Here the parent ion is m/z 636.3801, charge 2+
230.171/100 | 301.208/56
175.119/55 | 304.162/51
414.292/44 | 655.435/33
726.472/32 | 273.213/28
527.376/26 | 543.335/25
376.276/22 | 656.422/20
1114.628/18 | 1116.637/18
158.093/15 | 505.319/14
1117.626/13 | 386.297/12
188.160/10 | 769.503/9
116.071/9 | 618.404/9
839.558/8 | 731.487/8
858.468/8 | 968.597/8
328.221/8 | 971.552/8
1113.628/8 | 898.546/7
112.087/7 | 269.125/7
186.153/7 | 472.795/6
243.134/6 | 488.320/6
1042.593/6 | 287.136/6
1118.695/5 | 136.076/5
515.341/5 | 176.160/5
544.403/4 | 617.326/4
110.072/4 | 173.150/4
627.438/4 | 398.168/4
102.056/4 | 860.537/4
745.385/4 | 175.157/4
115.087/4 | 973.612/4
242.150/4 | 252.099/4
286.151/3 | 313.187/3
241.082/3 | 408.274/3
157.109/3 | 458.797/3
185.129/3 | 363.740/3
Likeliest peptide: [TMT6plex]-ALLQALEER (99%)
Theoretical neutral mass: 1270.7448 Da
Explained intensity: 64%
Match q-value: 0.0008
Taxon: Mus musculus
Order taken from the database: none
Interpreted peaks:
* 175.119 = y1
* 304.162 = y2
* 617.326 = y5
* 745.385 = y6
* 858.468 = y7
* 971.552 = y8
* 301.208 = b1
* 414.292 = b2
* 527.376 = b3
* 655.435 = b4
* 726.472 = b5
* 839.558 = b6
* 968.597 = b7
* 157.109 = y1-H2O
* 158.093 = y1-NH3
* 286.151 = y2-H2O
* 287.136 = y2-NH3
* 273.213 = a1
* 386.297 = a2
* 627.438 = a4
* 185.129 = int. AL
* 242.150 = int. LQ
* 243.134 = int. LE
* 313.187 = int. LQA
* 102.056 = imm(E)
* 112.087 = imm(R-NH3)
* 230.171 = whole tag

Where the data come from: The sample under study is from Mus musculus. Recorded for this sample: strain: C57BL/6 background; material: tibialis anterior muscle; health: mixed: healthy and Duchenne muscular dystrophy models; time: 16 weeks of age; multiplexed genotypes: wild type, mdx, mdx52 (3 mice each); fraction: IEF fraction 56. The sample was digested using trypsin. The mass spectrometer used was Q Exactive, with HCD as the fragmentation method.